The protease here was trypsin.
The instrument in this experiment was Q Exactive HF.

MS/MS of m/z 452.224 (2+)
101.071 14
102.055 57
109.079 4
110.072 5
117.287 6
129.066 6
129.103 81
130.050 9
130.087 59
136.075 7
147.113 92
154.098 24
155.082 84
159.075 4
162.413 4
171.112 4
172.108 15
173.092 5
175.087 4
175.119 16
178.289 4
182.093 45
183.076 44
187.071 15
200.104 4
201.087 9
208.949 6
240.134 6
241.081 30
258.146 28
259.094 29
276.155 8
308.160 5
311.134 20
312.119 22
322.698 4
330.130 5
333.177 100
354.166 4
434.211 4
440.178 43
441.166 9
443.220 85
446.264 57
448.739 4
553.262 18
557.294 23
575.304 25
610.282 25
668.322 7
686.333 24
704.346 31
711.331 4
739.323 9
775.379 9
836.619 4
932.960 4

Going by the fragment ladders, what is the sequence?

The precursor's neutral mass is 902.433 Da, given m/z 452.224 and charge 2+.

y series, C-terminal end first, starting from the mass of water plus a proton (19.018):
y1 147.113: +128.095 = K
y2 276.155: +129.042 = E
y3 333.177: +57.022 = G
y4 446.264: +113.087 = L/I
y5 575.304: +129.040 = E
y6 704.346: +129.042 = E
y7 775.379: +71.033 = A
From the final y ion to the whole peptide (MH+): 128.06 = Q

Peptide: QAEEIGEK | calculated mass: 902.435 Da. The masses do not tell L from I, so that choice is not read from the ladders.

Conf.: very high, 99%
Identified fragments:
  333.177 y3
  147.113 y1
  443.220 p-H2O^2
  129.103 y1-H2O
  130.087 y1-NH3
  446.264 y4
  102.055 immonium E
  182.093 b2-H2O
  183.076 b2-NH3
  440.178 b4-H2O
  704.346 y6
  241.081 int(EE-H2O)
  259.094 int(EE)
  258.146 y2-H2O
  610.282 b6-H2O
  575.304 y5
  686.333 y6-H2O
  557.294 y5-H2O
  312.119 b3-NH3
  311.134 b3-H2O
  553.262 b5-H2O
  172.108 a2
  187.071 int(GE)
  101.071 a1
  775.379 y7
  739.323 b7-H2O
  441.166 b4-NH3
  201.087 int(AE)
  276.155 y2
  173.092 int(AE-CO)
  330.130 int(AEE)
  159.075 int(GE-CO)
  200.104 b2
  171.112 int(IG)